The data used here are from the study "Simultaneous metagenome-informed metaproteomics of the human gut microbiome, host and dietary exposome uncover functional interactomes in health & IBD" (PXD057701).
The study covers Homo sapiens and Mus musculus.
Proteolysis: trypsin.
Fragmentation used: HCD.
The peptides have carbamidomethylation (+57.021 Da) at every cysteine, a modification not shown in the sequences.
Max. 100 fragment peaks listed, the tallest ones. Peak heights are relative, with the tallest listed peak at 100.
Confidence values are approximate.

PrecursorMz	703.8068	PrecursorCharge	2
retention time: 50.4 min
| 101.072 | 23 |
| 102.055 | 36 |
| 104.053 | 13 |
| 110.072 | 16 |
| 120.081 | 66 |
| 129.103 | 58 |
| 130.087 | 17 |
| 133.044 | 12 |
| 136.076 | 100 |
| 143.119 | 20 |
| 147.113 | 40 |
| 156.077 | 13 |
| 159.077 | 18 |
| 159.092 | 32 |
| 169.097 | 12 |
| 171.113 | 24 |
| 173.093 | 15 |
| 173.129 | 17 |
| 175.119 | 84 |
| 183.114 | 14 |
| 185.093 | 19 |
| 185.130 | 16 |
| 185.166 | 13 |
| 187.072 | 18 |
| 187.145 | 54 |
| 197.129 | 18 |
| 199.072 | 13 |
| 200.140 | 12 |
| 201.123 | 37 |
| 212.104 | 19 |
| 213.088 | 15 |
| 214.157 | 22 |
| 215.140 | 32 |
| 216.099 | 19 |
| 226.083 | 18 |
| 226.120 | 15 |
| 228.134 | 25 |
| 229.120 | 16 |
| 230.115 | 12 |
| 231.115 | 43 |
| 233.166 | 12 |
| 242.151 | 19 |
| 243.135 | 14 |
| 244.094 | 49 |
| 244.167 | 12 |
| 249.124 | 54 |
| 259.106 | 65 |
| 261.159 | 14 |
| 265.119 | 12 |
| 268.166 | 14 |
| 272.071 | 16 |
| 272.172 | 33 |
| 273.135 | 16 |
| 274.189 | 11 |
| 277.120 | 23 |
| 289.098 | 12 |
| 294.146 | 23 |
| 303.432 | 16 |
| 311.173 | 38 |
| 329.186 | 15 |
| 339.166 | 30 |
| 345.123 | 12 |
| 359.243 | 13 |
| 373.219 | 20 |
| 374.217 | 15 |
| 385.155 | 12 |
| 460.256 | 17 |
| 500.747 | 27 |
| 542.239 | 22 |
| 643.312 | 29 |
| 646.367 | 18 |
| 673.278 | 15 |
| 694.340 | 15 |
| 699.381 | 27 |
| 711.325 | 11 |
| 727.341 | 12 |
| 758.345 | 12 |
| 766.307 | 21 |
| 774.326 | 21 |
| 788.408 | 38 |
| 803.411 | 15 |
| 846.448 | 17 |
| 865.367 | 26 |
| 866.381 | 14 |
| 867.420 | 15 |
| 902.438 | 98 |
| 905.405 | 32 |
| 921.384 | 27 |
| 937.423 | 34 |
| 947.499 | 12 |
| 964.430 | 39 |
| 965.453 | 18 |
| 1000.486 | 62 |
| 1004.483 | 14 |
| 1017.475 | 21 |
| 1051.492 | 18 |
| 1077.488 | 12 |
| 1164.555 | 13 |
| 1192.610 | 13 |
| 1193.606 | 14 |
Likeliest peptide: ENLEFTMTNNGH (favoured)
Precursor neutral mass: 1405.599 Da
Explained peaks: imm(F) (120.081), b2 (244.094), a1 (102.055), b3-H2O (339.166), y8 (921.384), b7 (865.367), y5 (542.239), y7 (774.326), a2 (216.099), b2-H2O (226.083), imm(H) (110.072), y6 (673.278), a3 (329.186), imm(M) (104.053), y1 (156.077)